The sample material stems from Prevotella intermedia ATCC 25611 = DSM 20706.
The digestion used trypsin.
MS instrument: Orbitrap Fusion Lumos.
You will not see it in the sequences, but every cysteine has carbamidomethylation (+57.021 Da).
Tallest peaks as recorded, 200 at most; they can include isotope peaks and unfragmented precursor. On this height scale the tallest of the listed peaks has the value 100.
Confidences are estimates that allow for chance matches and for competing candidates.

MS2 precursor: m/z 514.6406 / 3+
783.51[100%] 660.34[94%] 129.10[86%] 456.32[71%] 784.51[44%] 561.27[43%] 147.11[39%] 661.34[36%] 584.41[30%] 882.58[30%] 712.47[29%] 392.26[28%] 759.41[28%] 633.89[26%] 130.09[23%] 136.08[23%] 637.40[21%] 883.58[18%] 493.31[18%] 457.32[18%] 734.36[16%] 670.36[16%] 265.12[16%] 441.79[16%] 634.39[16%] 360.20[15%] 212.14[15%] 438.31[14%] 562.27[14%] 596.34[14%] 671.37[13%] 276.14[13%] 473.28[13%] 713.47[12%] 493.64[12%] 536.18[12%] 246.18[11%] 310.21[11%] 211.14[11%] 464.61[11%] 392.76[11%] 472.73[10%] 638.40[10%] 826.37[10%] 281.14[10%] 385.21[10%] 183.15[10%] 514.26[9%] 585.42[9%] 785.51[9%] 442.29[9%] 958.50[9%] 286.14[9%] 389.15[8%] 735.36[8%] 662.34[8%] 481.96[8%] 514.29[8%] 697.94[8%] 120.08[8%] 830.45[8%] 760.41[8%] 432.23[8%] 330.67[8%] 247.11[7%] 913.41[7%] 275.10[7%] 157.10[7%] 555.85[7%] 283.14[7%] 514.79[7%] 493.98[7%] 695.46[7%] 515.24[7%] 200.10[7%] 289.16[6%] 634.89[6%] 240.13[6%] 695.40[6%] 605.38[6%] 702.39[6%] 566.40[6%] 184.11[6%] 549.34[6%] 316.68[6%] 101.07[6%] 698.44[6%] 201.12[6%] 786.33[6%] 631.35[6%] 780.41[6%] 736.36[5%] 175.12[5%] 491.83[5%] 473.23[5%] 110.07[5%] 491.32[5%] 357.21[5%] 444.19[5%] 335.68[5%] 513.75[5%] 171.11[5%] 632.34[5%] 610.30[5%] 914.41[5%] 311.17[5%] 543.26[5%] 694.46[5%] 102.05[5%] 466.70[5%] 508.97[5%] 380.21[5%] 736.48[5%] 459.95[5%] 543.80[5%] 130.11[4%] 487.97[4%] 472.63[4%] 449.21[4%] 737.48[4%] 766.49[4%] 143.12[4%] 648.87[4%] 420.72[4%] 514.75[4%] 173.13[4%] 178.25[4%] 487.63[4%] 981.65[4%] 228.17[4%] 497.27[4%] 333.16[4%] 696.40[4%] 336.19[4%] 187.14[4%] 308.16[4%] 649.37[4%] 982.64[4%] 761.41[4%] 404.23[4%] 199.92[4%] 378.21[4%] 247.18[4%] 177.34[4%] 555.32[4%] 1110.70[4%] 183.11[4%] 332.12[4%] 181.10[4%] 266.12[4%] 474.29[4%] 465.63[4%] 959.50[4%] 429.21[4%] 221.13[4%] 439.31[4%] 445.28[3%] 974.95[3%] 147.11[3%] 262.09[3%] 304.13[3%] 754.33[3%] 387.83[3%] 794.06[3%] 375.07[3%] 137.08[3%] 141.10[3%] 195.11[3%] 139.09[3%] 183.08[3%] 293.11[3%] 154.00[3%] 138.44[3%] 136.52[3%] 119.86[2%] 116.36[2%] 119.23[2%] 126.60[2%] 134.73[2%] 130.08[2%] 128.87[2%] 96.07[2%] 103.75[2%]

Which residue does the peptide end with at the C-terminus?
It is lysine (K).

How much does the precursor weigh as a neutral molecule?
Using (m/z − 1.00728) × 3, the mass is 1540.900 Da.

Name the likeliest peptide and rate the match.
M[Oxidation]KGVEVVAQKPLVK
Confidence: firm, 99%

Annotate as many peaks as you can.
101.07: immonium Q | 102.05: immonium E | 129.10: y1-H2O | 130.09: y1-NH3 | 130.11: y1-H2O isotope | 143.12: internal VA-CO | 147.11: y1 | 157.10: internal GV | 171.11: internal VA | 183.15: internal PL-CO | 200.10: internal AQ | 211.14: internal PL | 212.14: b2-CH4SO | 228.17: y2-H2O | 246.18: y2 | 247.18: y2 isotope | 276.14: b2 | 281.14: b5 2+ | 286.14: internal GVE | 310.21: internal PLV | 330.67: b6 2+ | 333.16: b3 | 380.21: b7 2+ | 385.21: internal GVEV | 392.26: y7 2+ | 392.76: y7 2+ isotope | 404.23: a4 | 432.23: b4 | 438.31: y4-H2O | 439.31: y4-H2O isotope | 441.79: y8 2+ | 442.29: y8 2+ isotope | 456.32: y4 | 457.32: y4 isotope | 465.63: y13 3+ | 491.32: y9 2+ | 491.83: y9 2+ isotope | 493.31: precursor-CH4SO 3+ | 493.64: precursor-CH4SO 3+ isotope | 493.98: precursor-CH4SO 3+ 2nd isotope | 497.27: b5-CH4SO | 508.97: precursor-NH3 3+ | 543.26: b5-H2O | 543.80: b10 2+ | 555.85: y10 2+ | 561.27: b5 | 562.27: b5 isotope | 584.41: y5 | 585.42: y5 isotope | 596.34: b6-CH4SO | 605.38: y11 2+ | 632.34: a6 | 633.89: y12 2+ | 634.39: y12 2+ isotope | 634.89: y12 2+ 2nd isotope | 648.87: b12 2+ | 649.37: b12 2+ isotope | 660.34: b6 | 661.34: b6 isotope | 662.34: b6 2nd isotope | 697.94: y13 2+ | 698.44: y13 2+ isotope | 712.47: y6 | 713.47: y6 isotope | 759.41: b7 | 760.41: b7 isotope | 761.41: b7 2nd isotope | 766.49: y7-NH3 | 783.51: y7 | 784.51: y7 isotope | 785.51: y7 2nd isotope | 830.45: b8 | 882.58: y8 | 883.58: y8 isotope | 958.50: b9 | 959.50: b9 isotope | 981.65: y9 | 1110.70: y10